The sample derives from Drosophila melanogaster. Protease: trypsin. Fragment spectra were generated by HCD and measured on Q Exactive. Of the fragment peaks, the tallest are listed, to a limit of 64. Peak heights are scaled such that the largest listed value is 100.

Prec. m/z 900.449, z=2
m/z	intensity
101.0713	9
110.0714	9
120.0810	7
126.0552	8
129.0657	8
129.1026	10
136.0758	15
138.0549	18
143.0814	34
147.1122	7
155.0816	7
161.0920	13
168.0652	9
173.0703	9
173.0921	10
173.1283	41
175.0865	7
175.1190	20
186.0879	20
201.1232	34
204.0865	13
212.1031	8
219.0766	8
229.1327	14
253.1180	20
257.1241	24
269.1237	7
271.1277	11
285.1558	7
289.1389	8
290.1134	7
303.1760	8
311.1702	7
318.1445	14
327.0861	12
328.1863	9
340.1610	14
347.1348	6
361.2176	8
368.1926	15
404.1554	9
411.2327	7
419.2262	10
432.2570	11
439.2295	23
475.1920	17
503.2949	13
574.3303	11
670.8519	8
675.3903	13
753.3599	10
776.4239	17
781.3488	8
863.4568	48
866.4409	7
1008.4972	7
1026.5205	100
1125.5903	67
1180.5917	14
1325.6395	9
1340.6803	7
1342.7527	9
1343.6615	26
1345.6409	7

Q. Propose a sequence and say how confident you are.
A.
* TVAGGAW[+31.9898]VYSTTAAASVR 90%

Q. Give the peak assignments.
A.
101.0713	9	internal AG-CO
110.0714	9	?
120.0810	7	?
126.0552	8	?
129.0657	8	internal AG
129.1026	10	?
136.0758	15	immonium Y
138.0549	18	?
143.0814	34	internal AA
147.1122	7	?
155.0816	7	internal TA-H2O
161.0920	13	?
168.0652	9	?
173.0703	9	?
173.0921	10	internal TA
173.1283	41	a2
175.0865	7	?
175.1190	20	y1
186.0879	20	internal AGG
201.1232	34	b2
204.0865	13	?
212.1031	8	?
219.0766	8	?
229.1327	14	?
253.1180	20	?
257.1241	24	internal AGGA
269.1237	7	?
271.1277	11	?
285.1558	7	internal VAGG
289.1389	8	?
290.1134	7	internal AW[+31.9898]
303.1760	8	?
311.1702	7	b4-H2O
318.1445	14	internal W[+31.9898]V
327.0861	12	?
328.1863	9	?
340.1610	14	?
347.1348	6	internal GAW[+31.9898]
361.2176	8	y3
368.1926	15	b5-H2O
404.1554	9	internal GGAW[+31.9898]
411.2327	7	?
419.2262	10	?
432.2570	11	y4
439.2295	23	b6-H2O
475.1920	17	?
503.2949	13	y5
574.3303	11	y6
670.8519	8	?
675.3903	13	?
753.3599	10	?
776.4239	17	y8
781.3488	8	?
863.4568	48	y9
866.4409	7	?
1008.4972	7	?
1026.5205	100	y10
1125.5903	67	y11
1180.5917	14	?
1325.6395	9	y12-H2O
1340.6803	7	?
1342.7527	9	?
1343.6615	26	y12
1345.6409	7	?